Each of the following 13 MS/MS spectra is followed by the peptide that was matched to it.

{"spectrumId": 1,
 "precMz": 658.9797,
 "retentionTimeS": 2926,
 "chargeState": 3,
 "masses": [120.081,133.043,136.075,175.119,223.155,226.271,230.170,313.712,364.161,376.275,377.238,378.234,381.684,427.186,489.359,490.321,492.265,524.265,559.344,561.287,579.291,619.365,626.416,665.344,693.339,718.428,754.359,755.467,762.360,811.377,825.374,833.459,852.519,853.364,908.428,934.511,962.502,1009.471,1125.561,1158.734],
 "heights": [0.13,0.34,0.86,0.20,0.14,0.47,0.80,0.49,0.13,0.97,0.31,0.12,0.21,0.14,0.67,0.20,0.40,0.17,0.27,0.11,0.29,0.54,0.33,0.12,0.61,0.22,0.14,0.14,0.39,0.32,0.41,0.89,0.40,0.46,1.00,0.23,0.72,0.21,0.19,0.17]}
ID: (+229.16)-FDSNC(+57.02)ITPGTEFMAR (confidence 99%)
Fragment matches: immonium F 120.081, immonium C(cam) 133.043, y1 175.119, cleaved tag 230.170, b1 377.238, b2 492.265, y4 524.265, b3-H2O 561.287, b3 579.291, a4 665.344, b4 693.339, y6 754.359, y7 811.377, a5 825.374, b5 853.364, y8 908.428, y9 1009.471

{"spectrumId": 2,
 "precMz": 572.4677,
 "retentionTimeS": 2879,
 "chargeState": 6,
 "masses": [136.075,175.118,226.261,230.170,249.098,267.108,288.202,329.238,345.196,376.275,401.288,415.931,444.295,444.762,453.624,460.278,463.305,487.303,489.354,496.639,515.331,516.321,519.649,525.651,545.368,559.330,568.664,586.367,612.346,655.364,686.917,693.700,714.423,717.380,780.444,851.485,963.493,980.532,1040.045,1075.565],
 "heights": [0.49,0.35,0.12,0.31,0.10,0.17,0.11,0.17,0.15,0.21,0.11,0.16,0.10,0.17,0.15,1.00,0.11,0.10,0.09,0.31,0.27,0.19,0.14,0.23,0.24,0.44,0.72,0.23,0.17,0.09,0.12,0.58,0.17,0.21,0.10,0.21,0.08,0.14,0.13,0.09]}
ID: (+229.16)-DAK(+229.16)DK(+229.16)LESEMEDAYHEHQANLLR (confidence 99%)
Fragment matches: immonium Y 136.075, y1 175.118, cleaved tag 230.170, internal-HE-H2O 249.098, internal-HE 267.108, y2 288.202, b1 345.196, y3 401.288, b5 3+ 415.931, b4 2+ 444.762, b6 3+ 453.624, b7 3+ 496.639, y4 515.331, b8 3+ 525.651, b9 3+ 568.664, y5 586.367, b10 3+ 612.346, b11 3+ 655.364, b12 3+ 693.700, y6 714.423, b13 3+ 717.380, y7 851.485, y8-NH3 963.493, y8 980.532, b12 2+ 1040.045, b13 2+ 1075.565

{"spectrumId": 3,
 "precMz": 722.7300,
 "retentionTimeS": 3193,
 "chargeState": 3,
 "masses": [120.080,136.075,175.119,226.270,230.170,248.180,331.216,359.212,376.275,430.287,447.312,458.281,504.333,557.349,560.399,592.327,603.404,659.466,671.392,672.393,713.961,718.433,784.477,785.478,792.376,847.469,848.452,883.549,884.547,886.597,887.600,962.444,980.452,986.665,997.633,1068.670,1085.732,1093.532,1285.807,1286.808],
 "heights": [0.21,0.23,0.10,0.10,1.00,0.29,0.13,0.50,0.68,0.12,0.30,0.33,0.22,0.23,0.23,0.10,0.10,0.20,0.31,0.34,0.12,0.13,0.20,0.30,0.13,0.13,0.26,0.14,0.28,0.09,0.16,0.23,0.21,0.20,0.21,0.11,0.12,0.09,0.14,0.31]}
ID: (+229.16)-NTMTDSTILLEDVQK(+229.16) (confidence 99%)
Fragment matches: cleaved tag 230.170, y1 376.275, y2 504.333, y3 603.404, y4 718.433, b5 792.376, y5 847.469, b7-H2O 962.444, b7 980.452, b8 1093.532

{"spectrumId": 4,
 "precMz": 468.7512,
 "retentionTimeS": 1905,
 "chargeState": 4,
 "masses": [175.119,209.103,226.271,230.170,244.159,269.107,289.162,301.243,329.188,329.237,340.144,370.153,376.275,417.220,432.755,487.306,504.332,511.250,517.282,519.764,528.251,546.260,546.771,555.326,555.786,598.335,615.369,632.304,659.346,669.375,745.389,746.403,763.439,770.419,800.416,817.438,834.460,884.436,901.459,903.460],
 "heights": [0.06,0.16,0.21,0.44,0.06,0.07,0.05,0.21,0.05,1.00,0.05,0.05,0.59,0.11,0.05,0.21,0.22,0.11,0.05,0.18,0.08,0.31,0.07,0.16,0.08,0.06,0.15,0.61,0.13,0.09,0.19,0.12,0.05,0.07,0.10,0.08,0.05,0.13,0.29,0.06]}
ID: (+229.16)-VPENTMHAMQQK(+229.16) (confidence 99%)
Fragment matches: internal-HA 209.103, cleaved tag 230.170, y2-NH3 2+ 244.159, internal-MH 269.107, a1 301.243, b1 329.237, internal-MHA 340.144, internal-TMH 370.153, y1 376.275, y2-NH3 487.306, y2 504.332, b7-NH3 2+ 511.250, b7 2+ 519.764, b8-NH3 2+ 546.771, b3 555.326, y3-NH3 615.369, b4 669.375, y4-NH3 746.403, y4 763.439, b5 770.419, y5-NH3 817.438, y5 834.460, b6-NH3 884.436, b6 901.459

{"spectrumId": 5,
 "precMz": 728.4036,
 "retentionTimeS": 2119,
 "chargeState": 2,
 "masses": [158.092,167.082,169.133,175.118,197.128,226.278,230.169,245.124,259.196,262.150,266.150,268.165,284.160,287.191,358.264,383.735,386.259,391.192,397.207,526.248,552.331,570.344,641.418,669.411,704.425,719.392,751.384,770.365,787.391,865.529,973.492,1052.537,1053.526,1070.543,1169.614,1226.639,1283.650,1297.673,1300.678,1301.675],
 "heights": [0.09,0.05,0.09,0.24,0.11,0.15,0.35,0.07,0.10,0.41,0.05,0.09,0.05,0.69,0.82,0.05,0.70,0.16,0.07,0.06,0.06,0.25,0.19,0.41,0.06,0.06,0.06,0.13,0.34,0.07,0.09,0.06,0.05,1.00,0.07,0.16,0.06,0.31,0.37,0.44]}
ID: (+229.16)-GVPSVPVAEESR (confidence 99%)
Fragment matches: y1-NH3 158.092, internal-VP-CO 169.133, y1 175.118, internal-VP 197.128, cleaved tag 230.169, y2-NH3 245.124, a1 259.196, y2 262.150, internal-VPS-H2O 266.150, internal-PVA 268.165, internal-VPS 284.160, b1 287.191, a2 358.264, b2 386.259, y3 391.192, internal-PVAE 397.207, internal-PVAEE 526.248, b4-H2O 552.331, b4 570.344, a5 641.418, b5 669.411, prec-H2O 2+ 719.392, y7-NH3 770.365, y7 787.391, b7 865.529, y9 973.492, y10-H2O 1052.537, y10-NH3 1053.526, y10 1070.543, y11 1169.614

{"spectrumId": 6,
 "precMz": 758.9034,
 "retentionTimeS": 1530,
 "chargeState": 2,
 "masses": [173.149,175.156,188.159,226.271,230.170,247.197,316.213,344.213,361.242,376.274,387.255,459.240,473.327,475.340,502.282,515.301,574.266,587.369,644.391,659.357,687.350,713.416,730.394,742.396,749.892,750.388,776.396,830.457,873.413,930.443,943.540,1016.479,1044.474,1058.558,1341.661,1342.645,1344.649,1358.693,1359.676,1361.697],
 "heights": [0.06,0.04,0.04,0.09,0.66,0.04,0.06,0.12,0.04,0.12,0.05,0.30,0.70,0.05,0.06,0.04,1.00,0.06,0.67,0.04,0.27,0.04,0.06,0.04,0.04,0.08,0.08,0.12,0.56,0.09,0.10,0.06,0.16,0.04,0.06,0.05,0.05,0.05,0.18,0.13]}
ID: (+229.16)-NDDIADGNPK(+229.16) (confidence 99%)
Fragment matches: cleaved tag 230.170, a1 316.213, b1 344.213, y1 376.274, b2 459.240, y2 473.327, b3 574.266, y3 587.369, y4 644.391, a4 659.357, b4 687.350, y5-NH3 742.396, prec-H2O 2+ 749.892, prec-NH3 2+ 750.388, y6 830.457, b6 873.413, b7 930.443, y7 943.540, a8 1016.479, b8 1044.474, y8 1058.558

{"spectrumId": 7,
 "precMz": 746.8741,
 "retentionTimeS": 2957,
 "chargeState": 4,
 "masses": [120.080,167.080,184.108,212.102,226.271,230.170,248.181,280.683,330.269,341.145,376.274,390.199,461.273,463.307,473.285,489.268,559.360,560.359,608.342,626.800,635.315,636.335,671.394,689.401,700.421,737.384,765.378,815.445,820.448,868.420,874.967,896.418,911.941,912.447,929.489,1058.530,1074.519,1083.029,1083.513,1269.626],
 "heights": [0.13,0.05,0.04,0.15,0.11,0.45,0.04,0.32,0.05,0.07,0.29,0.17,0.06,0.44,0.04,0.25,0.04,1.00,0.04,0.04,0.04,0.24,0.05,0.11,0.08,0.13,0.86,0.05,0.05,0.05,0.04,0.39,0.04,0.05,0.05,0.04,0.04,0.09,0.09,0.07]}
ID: (+229.16)-C(+57.02)VFEMPNENDK(+229.16)LNDMEPSK(+229.16) (confidence 99%)
Fragment matches: immonium F 120.080, internal-PN-CO 184.108, internal-PN 212.102, cleaved tag 230.170, y3 2+ 280.683, internal-PNE 341.145, y1 376.274, b1 390.199, a2 461.273, y2 463.307, b2 489.268, y3 560.359, a3 608.342, b3 636.335, y4-H2O 671.394, y4 689.401, internal-NDK(+229.16)L 700.421, a4 737.384, b4 765.378, y5 820.448, a5 868.420, y11 2+ 874.967, b5 896.418, b11 2+ 911.941, b11 2+ isotope 912.447, b14 2+ 1083.029

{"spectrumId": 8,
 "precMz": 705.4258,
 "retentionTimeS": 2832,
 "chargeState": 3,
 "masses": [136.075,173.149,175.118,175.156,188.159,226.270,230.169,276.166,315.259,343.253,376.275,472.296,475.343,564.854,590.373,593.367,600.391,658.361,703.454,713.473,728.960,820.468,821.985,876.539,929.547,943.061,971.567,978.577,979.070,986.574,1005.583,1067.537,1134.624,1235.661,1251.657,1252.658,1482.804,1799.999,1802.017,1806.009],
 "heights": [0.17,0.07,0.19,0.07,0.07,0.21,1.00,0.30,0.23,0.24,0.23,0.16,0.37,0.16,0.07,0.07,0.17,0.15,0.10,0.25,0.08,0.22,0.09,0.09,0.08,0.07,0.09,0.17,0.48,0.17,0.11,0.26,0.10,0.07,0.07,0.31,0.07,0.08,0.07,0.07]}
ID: (+229.16)-LEGELK(+229.16)GPELDVK(+229.16) (confidence 99%)
Fragment matches: cleaved tag 230.169, a1 315.259, b1 343.253, y1 376.275, b2 472.296, y2 475.343, b6 2+ 564.854, y3 590.373, b7 2+ 593.367, internal-ELK(+229.16) 600.391, b4 658.361, y4 703.454, y9 2+ 728.960, b11 2+ 820.468, y11 2+ 821.985, y6 929.547, y7 986.574

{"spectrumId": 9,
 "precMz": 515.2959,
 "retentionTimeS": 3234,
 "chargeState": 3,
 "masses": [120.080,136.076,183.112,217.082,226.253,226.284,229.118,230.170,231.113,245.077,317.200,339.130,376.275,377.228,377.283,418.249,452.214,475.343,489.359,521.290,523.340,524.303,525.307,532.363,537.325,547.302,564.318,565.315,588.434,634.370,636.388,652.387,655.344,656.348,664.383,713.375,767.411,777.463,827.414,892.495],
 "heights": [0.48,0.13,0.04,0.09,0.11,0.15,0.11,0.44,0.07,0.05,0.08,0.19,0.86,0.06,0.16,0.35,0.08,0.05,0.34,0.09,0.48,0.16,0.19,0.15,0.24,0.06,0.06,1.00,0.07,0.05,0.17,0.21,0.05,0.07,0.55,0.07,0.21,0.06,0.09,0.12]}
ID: (+229.16)-STFVLDEFK(+229.16) (confidence 99%)
Fragment matches: immonium F 120.080, internal-DE-CO 217.082, internal-LD 229.118, cleaved tag 230.170, internal-DE 245.077, b1 317.200, y1 376.275, b2 418.249, y2 523.340, a3 537.325, b3-H2O 547.302, b3 565.315, y3-H2O 634.370, a4 636.388, y3 652.387, b4 664.383, y4 767.411, b5 777.463, b6 892.495

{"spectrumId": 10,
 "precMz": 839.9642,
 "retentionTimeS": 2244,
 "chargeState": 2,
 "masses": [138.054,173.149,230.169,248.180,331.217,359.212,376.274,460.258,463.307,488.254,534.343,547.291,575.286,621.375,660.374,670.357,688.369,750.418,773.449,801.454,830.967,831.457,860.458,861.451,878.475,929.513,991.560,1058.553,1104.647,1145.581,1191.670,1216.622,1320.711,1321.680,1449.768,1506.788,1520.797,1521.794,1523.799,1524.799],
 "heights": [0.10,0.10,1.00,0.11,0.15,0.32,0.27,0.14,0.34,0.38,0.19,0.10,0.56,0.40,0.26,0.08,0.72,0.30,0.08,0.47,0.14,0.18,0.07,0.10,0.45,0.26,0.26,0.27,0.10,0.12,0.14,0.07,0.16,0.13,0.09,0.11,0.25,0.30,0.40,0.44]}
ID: (+229.16)-EESLIQESASK(+229.16) (confidence 99%)
Fragment matches: cleaved tag 230.169, a1 331.217, b1 359.212, y1 376.274, a2 460.258, y2 463.307, b2 488.254, y3 534.343, a3 547.291, b3 575.286, y4 621.375, a4 660.374, b4-H2O 670.357, b4 688.369, y5 750.418, b5 801.454, prec-H2O 2+ 830.967, prec-NH3 2+ 831.457, y6-H2O 860.458, y6-NH3 861.451, y6 878.475, b6 929.513, y7 991.560, b7 1058.553, y8 1104.647, b8 1145.581, y9 1191.670, b9 1216.622, y10 1320.711

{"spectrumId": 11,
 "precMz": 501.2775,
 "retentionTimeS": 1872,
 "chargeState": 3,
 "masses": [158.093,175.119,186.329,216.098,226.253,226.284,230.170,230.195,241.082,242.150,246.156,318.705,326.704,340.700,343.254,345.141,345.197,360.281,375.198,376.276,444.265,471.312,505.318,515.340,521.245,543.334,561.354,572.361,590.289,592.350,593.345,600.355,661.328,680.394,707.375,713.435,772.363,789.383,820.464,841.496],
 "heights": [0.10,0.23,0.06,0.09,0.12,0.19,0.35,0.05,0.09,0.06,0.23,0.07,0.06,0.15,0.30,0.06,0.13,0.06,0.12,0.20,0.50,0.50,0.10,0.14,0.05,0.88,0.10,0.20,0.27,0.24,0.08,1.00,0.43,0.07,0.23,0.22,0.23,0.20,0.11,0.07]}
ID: (+229.16)-IQELQASQEAR (confidence 99%)
Fragment matches: y1-NH3 158.093, y1 175.119, internal-SQ 216.098, cleaved tag 230.170, internal-LQ 242.150, y2 246.156, b1 343.254, internal-SQE 345.141, y3 375.198, b2 471.312, a3 572.361, y5 590.289, b3 600.355, y6 661.328, b4 713.435, y7-NH3 772.363, y7 789.383, b5 841.496

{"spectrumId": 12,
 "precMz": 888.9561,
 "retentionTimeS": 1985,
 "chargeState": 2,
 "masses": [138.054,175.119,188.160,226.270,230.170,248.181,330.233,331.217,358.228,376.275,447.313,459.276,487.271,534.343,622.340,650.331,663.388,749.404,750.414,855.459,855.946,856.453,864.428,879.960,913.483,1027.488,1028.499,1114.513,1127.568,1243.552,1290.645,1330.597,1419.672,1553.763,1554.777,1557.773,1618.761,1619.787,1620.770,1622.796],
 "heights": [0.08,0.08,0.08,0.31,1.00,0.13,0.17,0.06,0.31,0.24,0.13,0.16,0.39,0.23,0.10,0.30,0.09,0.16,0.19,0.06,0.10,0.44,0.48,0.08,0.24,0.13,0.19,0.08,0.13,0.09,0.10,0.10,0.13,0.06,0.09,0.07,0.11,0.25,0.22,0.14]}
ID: (+229.16)-QEYVDYSESAK(+229.16) (confidence 99%)
Fragment matches: cleaved tag 230.170, a1 330.233, b1 358.228, y1 376.275, y2 447.313, a2 459.276, b2 487.271, y3 534.343, a3 622.340, b3 650.331, y4 663.388, b4 749.404, y5 750.414, b5 864.428, prec-H2O 2+ 879.960, y6 913.483, b6 1027.488, y7 1028.499, b7 1114.513, y8 1127.568, b8 1243.552, y9 1290.645, b9 1330.597, y10 1419.672

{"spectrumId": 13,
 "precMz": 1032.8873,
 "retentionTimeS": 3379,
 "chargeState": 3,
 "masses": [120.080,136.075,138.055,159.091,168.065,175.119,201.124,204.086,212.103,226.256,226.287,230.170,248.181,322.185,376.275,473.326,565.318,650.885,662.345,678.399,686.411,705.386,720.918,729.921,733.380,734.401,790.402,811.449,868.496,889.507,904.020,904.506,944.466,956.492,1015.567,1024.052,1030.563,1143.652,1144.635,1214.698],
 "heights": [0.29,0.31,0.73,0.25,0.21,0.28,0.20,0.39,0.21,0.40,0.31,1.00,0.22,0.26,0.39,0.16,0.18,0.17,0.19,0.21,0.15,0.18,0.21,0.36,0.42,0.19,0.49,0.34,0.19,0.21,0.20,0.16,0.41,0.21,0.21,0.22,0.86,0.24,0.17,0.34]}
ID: (+229.16)-GGGGFGAGPGPGGLQSGQTIALPAQGLIEFR (confidence 90%)
Fragment matches: immonium F 120.080, y1 175.119, internal-GPG 212.103, cleaved tag 230.170, y2 322.185, b6 662.345, a7 705.386, b7 733.380, b8 790.402, b10 944.466, y9 1030.563, y10 1143.652, y11 1214.698

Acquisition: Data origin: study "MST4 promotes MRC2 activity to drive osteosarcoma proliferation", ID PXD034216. This sample is of Homo sapiens origin. The sample: strain: SaOS-2; material: osteosarcoma cells; tmt mix: MST4 overexpression and empty vector control, three replicates each. Cleaved with trypsin. Instrument = Orbitrap Fusion; fragmentation = HCD.